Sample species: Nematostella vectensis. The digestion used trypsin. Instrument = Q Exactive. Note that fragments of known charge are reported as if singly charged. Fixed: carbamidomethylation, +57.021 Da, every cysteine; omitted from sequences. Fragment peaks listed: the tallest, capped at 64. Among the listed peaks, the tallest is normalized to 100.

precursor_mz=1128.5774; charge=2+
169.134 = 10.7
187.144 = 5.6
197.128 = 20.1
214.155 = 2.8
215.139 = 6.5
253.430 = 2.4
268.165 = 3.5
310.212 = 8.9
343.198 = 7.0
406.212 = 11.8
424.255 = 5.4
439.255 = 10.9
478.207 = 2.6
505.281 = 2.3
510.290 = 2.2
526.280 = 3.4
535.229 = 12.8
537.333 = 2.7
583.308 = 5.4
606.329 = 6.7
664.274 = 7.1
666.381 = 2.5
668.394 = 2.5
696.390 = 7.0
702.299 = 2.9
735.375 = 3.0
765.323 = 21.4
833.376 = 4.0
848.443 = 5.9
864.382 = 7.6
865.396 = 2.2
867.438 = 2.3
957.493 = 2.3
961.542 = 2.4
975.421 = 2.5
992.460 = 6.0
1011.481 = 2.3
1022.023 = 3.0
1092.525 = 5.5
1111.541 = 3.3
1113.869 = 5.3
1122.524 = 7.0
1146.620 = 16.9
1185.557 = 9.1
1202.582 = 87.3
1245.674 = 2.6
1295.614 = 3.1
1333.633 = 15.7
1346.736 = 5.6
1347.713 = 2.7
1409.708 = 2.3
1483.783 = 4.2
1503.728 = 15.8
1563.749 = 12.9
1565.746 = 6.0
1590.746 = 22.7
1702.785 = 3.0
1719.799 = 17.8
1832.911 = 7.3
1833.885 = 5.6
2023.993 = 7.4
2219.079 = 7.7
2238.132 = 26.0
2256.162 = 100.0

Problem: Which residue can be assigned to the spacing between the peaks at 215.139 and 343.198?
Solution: The peaks are 128.059 apart, matching glutamine (Q) with residue mass 128.059.

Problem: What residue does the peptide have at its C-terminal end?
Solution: Residue: lysine (K).

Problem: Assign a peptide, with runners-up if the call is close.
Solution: TLQIDDSHTVGQILETVCVK
Probability correct: 99%
Also possible: none in contention

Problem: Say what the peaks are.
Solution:
406.212 y3
505.281 y4
606.329 y5
735.375 y6
848.443 y7
961.542 y8
1146.620 y10
1245.674 y11
1346.736 y12
1483.783 y13
957.493 y17(2+)
215.139 b2
343.198 b3
1011.481 b9
1295.614 b12
2023.993 y18-H2O
197.128 b2-H2O
439.255 b4-NH3
1092.525 b10-H2O
867.438 b16-H2O(2+)
1832.911 b17-H2O
187.144 a2
2256.162 precursor